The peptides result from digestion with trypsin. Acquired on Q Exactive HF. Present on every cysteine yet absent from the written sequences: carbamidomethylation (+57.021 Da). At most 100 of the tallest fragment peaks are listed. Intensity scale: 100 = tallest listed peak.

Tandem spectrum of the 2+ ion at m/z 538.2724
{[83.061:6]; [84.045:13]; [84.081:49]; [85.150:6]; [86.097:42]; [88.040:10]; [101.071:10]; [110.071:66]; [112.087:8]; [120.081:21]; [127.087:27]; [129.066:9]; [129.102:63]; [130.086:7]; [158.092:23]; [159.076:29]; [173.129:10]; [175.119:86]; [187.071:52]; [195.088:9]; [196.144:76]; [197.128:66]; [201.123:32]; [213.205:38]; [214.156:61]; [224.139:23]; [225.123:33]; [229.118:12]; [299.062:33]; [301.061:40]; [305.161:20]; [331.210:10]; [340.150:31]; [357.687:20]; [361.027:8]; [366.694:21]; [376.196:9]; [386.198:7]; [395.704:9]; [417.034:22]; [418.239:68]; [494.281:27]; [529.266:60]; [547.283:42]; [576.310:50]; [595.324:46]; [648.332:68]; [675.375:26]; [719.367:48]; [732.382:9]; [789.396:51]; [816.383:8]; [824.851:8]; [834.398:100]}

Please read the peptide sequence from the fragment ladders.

For the precursor at m/z 538.2724 in charge state 2+, the neutral mass is 1074.530 Da.

Stepping through the y ions from the C-terminus, beginning from water plus a proton (19.018):
y1 175.119: +156.101 = R
y ion 331.210: +156.091 = a gap, perhaps R, or G + V
y ion 418.239: +87.029 = S
y ion 547.283: +129.044 = E
y ion 648.332: +101.049 = T
y ion 719.367: +71.035 = A
y ion 834.398: +115.031 = D
Mass difference, last y ion to MH+: 241.14 = a gap, perhaps L/I + Q

What the steps support is [241.14 Da]DATES[156.091 Da]R; they leave the rest open.

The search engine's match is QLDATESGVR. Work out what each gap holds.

241.14 = QL (calculated 241.143)
156.091 = GV (calculated 156.090)
Calculated mass 1074.531 Da; observed 1074.530 Da.

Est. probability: 99%
Marked peaks: 84.05 -> Imm-E-H2O; 86.10 -> Imm-L/I; 88.04 -> Imm-D; 101.07 -> a1; 112.09 -> Imm-R-NH3; 158.09 -> y1-NH3; 159.08 -> int DA-CO; 175.12 -> y1; 187.07 -> int DA; 201.12 -> int LD-CO; 214.16 -> a2; 224.14 -> b2-H2O; 225.12 -> b2-NH3; 229.12 -> int LD; 331.21 -> y3; 340.15 -> b3-NH3; 418.24 -> y4; 529.27 -> b5; 547.28 -> y5; 648.33 -> y6; 719.37 -> y7; 816.38 -> y8-H2O; 834.40 -> y8